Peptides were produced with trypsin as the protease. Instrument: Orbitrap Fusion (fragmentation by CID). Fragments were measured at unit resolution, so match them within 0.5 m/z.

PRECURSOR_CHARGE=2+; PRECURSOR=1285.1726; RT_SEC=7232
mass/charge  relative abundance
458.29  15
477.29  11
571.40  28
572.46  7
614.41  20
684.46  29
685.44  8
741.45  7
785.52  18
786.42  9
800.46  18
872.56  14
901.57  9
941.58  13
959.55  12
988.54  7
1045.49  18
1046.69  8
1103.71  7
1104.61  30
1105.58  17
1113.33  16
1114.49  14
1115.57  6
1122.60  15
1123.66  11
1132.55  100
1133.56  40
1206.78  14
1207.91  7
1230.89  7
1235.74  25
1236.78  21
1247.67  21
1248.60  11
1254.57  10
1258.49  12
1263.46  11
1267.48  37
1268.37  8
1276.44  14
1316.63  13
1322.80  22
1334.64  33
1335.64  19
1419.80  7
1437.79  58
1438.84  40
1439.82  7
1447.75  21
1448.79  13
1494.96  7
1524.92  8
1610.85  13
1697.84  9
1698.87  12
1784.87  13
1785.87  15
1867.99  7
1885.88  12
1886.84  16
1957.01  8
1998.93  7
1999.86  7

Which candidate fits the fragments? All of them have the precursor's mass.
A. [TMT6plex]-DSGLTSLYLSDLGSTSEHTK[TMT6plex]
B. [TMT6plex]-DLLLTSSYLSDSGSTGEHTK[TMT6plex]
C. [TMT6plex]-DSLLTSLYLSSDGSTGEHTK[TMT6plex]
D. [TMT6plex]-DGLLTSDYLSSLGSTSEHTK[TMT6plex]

Select B ([TMT6plex]-DLLLTSSYLSDSGSTGEHTK[TMT6plex]). Count the b and y ions that match: 5 for A, 27 for B, 17 for C and 6 for D.

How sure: very high
What each peak is: 1132.55 = y9 | 1437.79 = b11 | 1438.84 = b11 M+1 | 1133.56 = y9 M+1 | 1334.64 = y11 | 1104.61 = b8-H2O | 684.46 = b4 | 571.40 = b3 | 1235.74 = b9 | 1322.80 = b10 | 1447.75 = y12 | 1236.78 = b9 M+1 | 1247.67 = y10 | 614.41 = y3 | 1335.64 = y11 M+1 | 800.46 = y5 | 785.52 = b5 | 1045.49 = y8 | 1105.58 = b8-H2O M+1 | 1886.84 = y16 M+1 | 1113.33 = y19 2+ | 1785.87 = y15 M+1 | 458.29 = b2 | 1122.60 = b8 | 1276.44 = p-H2O 2+ | 872.56 = b6 | 1610.85 = y13 | 1316.63 = y11-H2O | 941.58 = b7-H2O | 1448.79 = y12 M+1 | 1784.87 = y15 | 1885.88 = y16 | 959.55 = b7 | 1698.87 = y14 M+1 | 1248.60 = y10 M+1 | 477.29 = y2 | 1123.66 = b8 M+1 | 1697.84 = y14 | 901.57 = y6 | 786.42 = b5 M+1 | 1524.92 = b12 | 685.44 = b4 M+1 | 1999.86 = y17 M+1 | 1998.93 = y17 | 1419.80 = b11-H2O | 988.54 = y7 | 1867.99 = y16-H2O | 572.46 = b3 M+1